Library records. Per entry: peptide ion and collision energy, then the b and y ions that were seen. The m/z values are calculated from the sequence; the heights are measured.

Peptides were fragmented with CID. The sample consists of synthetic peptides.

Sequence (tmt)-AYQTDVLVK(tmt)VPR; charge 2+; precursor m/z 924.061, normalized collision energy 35
272.172 (3) = y2
301.207 (10) = b1
371.240 (4) = y3
464.271 (14) = b2
520.363 (13) = y7^2
577.877 (2) = y8^2
592.329 (17) = b3
692.430 (2) = y10^2
693.377 (8) = b4
728.498 (23) = y4
738.945 (27) = b9^2
773.961 (21) = y11^2
788.479 (46) = b10^2
808.404 (98) = b5
827.566 (18) = y5
837.006 (8) = b11^2
907.472 (19) = b6
940.651 (19) = y6
1020.556 (21) = b7
1039.719 (100) = y7
1119.625 (18) = b8
1154.746 (18) = y8
1255.794 (29) = y9
1383.852 (19) = y10
1476.883 (12) = b9
1546.915 (27) = y11
1575.951 (15) = b10
1673.004 (4) = b11

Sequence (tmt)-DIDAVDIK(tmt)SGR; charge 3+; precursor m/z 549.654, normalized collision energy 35
175.119 (3) = y1
319.172 (1) = y3
338.719 (1) = y4^2
345.197 (8) = b1
395.261 (100) = y5^2
452.774 (4) = y6^2
458.281 (3) = b2
502.309 (2) = y7^2
537.827 (42) = y8^2
573.308 (37) = b3
595.341 (3) = y9^2
644.345 (9) = b4
651.883 (16) = y10^2
664.895 (11) = b8^2
676.430 (2) = y4
708.411 (4) = b9^2
736.922 (16) = b10^2
743.414 (3) = b5
789.514 (1) = y5
858.441 (33) = b6
904.541 (1) = y6

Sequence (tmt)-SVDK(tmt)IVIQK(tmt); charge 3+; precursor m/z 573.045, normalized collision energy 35
188.642 (1) = y1^2
317.202 (6) = b1
376.276 (19) = y1
416.271 (5) = b2
444.781 (36) = b4^2
501.323 (46) = b5^2
504.334 (28) = y2
531.298 (72) = b3
550.858 (59) = b6^2
593.918 (100) = y6^2
607.400 (23) = b7^2
617.418 (45) = y3
651.431 (12) = y7^2
671.429 (15) = b8^2
700.966 (9) = y8^2
716.487 (30) = y4
829.571 (8) = y5
888.555 (1) = b4
1001.640 (2) = b5
1100.708 (3) = b6
1213.792 (3) = b7

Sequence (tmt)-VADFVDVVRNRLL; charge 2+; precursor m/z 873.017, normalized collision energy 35
329.239 (9) = b1
400.276 (9) = b2
401.287 (7) = y3
435.288 (5) = y7^2
515.330 (58) = y4
542.335 (3) = y9^2
615.870 (42) = y10^2
662.371 (13) = b4
671.431 (23) = y5
672.877 (5) = b10^2
673.383 (3) = y11^2
708.902 (24) = y12^2
750.928 (29) = b11^2
761.440 (22) = b5
770.500 (3) = y6
807.470 (100) = b12^2
876.466 (9) = b6
975.535 (6) = b7
984.595 (5) = y8
1074.603 (6) = b8
1083.663 (2) = y9
1230.704 (31) = b9
1344.747 (1) = b10
1345.759 (5) = y11
1416.796 (2) = y12

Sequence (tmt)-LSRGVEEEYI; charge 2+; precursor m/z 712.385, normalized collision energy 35
295.165 (3) = y2
343.254 (6) = b1
371.742 (5) = b5^2
424.208 (4) = y3
430.286 (2) = b2
436.264 (13) = b6^2
500.785 (25) = b7^2
541.262 (2) = y9^2
553.250 (3) = y4
565.306 (73) = b8^2
586.387 (4) = b3
643.409 (3) = b4
646.838 (100) = b9^2
682.293 (57) = y5
742.477 (7) = b5
838.383 (2) = y7
871.520 (4) = b6
1000.562 (4) = b7
1081.516 (10) = y9
1129.605 (12) = b8
1292.668 (1) = b9

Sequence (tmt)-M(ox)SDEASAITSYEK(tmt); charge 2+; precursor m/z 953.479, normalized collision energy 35
376.276 (45) = y1
377.206 (7) = b1
464.238 (3) = b2
505.318 (20) = y2
579.265 (45) = b3
668.382 (24) = y3
708.307 (22) = b4
755.414 (35) = y4
779.344 (11) = b5
856.461 (71) = y5
866.376 (17) = b6
937.413 (20) = b7
969.545 (30) = y6
1040.583 (23) = y7
1050.497 (29) = b8
1127.615 (27) = y8
1151.545 (13) = b9
1198.652 (37) = y9
1238.577 (7) = b10
1327.694 (100) = y10
1401.641 (2) = b11
1442.721 (9) = y11
1529.753 (32) = y12
1530.683 (36) = b12

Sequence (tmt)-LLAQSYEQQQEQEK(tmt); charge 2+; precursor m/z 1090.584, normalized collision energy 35
343.254 (82) = b1
376.276 (82) = y1
456.338 (59) = b2
505.318 (53) = y2
527.375 (47) = b3
633.377 (41) = y3
655.434 (100) = b4
742.466 (47) = b5
762.419 (47) = y4
763.370 (6) = y10^2
827.400 (6) = y11^2
890.478 (47) = y5
905.529 (41) = b6
1018.537 (24) = y6
1034.572 (88) = b7
1146.595 (41) = y7
1162.631 (65) = b8
1275.638 (59) = y8
1290.689 (35) = b9
1418.748 (29) = b10
1438.701 (47) = y9
1525.733 (71) = y10
1547.790 (35) = b11
1653.792 (29) = y11
1675.849 (12) = b12
1724.829 (53) = y12
1804.891 (53) = b13
1837.913 (24) = y13

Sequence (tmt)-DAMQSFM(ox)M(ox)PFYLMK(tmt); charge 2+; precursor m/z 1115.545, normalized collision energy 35
345.197 (40) = b1
376.276 (60) = y1
416.234 (20) = b2
507.316 (20) = y2
547.275 (20) = b3
675.333 (40) = b4
762.365 (40) = b5
783.464 (20) = y4
842.411 (20) = y11^2
907.931 (40) = y12^2
909.434 (40) = b6
930.532 (20) = y5
943.450 (20) = y13^2
1027.585 (100) = y6
1056.469 (60) = b7
1203.505 (40) = b8
1321.656 (40) = y8

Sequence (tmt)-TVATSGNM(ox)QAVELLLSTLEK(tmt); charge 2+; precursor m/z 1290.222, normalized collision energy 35
376.276 (17) = y1
430.286 (17) = b2
501.323 (33) = b3
505.318 (33) = y2
602.371 (50) = b4
618.402 (33) = y3
719.450 (50) = y4
806.482 (100) = y5
860.468 (33) = b7
919.566 (83) = y6
1032.650 (67) = y7
1145.734 (67) = y8
1206.599 (33) = b10
1274.777 (50) = y9
1305.667 (33) = b11
1373.845 (33) = y10
1434.710 (33) = b12
1444.882 (33) = y11
1547.794 (33) = b13
1572.941 (17) = y12
1660.878 (50) = b14
1773.962 (33) = b15
1891.041 (17) = y15
1978.073 (33) = y16

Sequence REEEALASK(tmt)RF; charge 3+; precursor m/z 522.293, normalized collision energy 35
166.086 (3) = y1
286.151 (5) = b2
308.140 (1) = b5^2
322.187 (3) = y2
340.226 (3) = y3^2
364.682 (1) = b6^2
383.742 (3) = y4^2
400.201 (3) = b7^2
415.194 (17) = b3
419.261 (5) = y5^2
443.717 (3) = b8^2
475.803 (6) = y6^2
511.321 (69) = y7^2
544.236 (22) = b4
575.843 (27) = y8^2
615.273 (25) = b5
622.346 (24) = b9^2
640.364 (25) = y9^2
679.445 (2) = y3
700.396 (4) = b10^2
704.885 (100) = y10^2
728.357 (15) = b6
766.477 (2) = y4
799.394 (5) = b7
837.514 (1) = y5
886.427 (2) = b8

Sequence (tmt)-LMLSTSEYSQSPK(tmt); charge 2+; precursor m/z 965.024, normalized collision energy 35
343.254 (1) = b1
376.276 (36) = y1
469.761 (1) = y6^2
473.328 (100) = y2
474.295 (18) = b2
560.361 (32) = y3
587.379 (5) = b3
628.322 (3) = y9^2
671.838 (10) = y10^2
674.411 (17) = b4
688.419 (15) = y4
775.459 (39) = b5
793.900 (4) = y12^2
862.491 (21) = b6
938.514 (56) = y6
991.533 (25) = b7
1067.557 (18) = y7
1154.589 (17) = y8
1241.629 (16) = b9
1255.637 (44) = y9
1342.669 (5) = y10
1369.687 (29) = b10
1455.753 (3) = y11
1456.719 (31) = b11
1553.772 (6) = b12
1586.793 (2) = y12

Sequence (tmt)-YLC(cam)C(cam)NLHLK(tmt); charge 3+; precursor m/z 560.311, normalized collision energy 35
313.713 (29) = y3^2
370.255 (6) = y4^2
376.276 (68) = y1
393.234 (4) = b1
427.276 (3) = y5^2
489.360 (100) = y2
506.318 (14) = b2
507.292 (9) = y6^2
587.307 (14) = y7^2
595.786 (62) = b7^2
626.419 (54) = y3
643.849 (9) = y8^2
652.328 (20) = b8^2
666.348 (21) = b3
739.503 (5) = y4
826.379 (5) = b4
853.546 (2) = y5
940.422 (23) = b5
1053.506 (32) = b6